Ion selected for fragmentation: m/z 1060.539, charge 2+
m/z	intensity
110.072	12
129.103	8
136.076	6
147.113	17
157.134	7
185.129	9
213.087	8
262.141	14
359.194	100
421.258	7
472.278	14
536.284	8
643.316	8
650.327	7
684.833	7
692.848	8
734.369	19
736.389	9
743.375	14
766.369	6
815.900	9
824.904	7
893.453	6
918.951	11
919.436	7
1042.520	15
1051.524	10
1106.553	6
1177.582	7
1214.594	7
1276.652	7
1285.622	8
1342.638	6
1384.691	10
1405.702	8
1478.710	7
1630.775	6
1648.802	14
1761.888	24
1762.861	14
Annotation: 147.11 [y1 +K], 262.14 [y2 +D], 359.19 [y3 +P], 472.28 [y4 +I], 736.39 [y6 +TY], 918.95 [y16²⁺], 185.13 [b2 +AI], 421.26 [b4 +VH], 536.28 [b5 +D], 650.33 [b6 +N], 893.45 [b8 +KD], 1051.52 [b10 +GT], 1214.59 [b11 +Y], 1285.62 [b12 +A], 643.32 [b12²⁺], 1384.69 [b13 +V], 692.85 [b13²⁺], 743.38 [b14²⁺ +T], 1648.80 [b15 +Y], 824.90 [b15²⁺], 1761.89 [b16 +I], 129.10 [y1-H2O], 734.37 [b14-H2O²⁺], 815.90 [b15-H2O²⁺], 157.13 [a2], 213.09 [PD internal], 110.07 [imm(H)], 136.08 [imm(Y)]
Best hit: AIVHDNKDGTYAVTYIPDK (prob. 99%)
Mods: none | Elemental formula: C95H146N24O31 | Protein's organism: Homo sapiens | Measured neutral mass: 2119.063 Da | Order not fixed by the main ion series: A1-I2, K7-D8, G9-T10

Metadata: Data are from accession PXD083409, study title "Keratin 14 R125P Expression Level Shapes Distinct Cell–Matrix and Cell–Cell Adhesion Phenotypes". This one is from Homo sapiens. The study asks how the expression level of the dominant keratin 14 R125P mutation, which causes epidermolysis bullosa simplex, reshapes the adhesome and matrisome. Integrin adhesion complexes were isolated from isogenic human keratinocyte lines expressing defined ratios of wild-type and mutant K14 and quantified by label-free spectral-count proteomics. Conditions of this sample: material: integrin adhesion complexes from keratinocytes; time: 72 h culture; extract: DTBP-crosslinked integrin adhesion complex isolation, in-gel trypsin digestion. The digestion used trypsin. These spectra were measured on Q Exactive HF.